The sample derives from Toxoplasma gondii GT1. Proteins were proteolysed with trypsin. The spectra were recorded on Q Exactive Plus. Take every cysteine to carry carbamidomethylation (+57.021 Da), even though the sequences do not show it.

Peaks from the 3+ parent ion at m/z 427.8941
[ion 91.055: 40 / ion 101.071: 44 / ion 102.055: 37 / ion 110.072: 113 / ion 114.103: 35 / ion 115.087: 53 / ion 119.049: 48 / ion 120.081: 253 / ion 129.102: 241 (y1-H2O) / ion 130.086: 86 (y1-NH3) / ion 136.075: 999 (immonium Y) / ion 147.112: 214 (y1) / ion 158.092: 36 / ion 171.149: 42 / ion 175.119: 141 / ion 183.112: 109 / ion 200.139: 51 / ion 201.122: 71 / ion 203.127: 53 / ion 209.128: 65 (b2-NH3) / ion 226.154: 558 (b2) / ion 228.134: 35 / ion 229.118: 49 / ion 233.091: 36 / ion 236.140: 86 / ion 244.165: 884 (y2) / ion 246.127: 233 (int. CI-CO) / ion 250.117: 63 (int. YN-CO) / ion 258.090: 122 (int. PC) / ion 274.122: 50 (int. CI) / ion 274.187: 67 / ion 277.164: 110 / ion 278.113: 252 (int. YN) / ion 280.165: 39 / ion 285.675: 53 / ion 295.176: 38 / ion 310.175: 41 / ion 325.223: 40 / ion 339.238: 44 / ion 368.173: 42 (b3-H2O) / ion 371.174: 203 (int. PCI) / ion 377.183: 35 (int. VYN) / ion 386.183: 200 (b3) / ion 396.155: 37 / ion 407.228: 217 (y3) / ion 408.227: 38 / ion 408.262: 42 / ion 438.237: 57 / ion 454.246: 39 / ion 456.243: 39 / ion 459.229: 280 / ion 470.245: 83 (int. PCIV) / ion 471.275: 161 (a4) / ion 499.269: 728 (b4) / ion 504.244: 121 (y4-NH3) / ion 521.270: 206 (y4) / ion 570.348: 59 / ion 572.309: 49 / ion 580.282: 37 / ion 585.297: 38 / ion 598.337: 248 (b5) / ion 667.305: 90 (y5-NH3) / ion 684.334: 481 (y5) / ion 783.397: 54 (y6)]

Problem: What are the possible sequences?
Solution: KPCIVYNYPK (confidence 99%)

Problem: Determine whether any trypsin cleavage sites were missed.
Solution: There are none.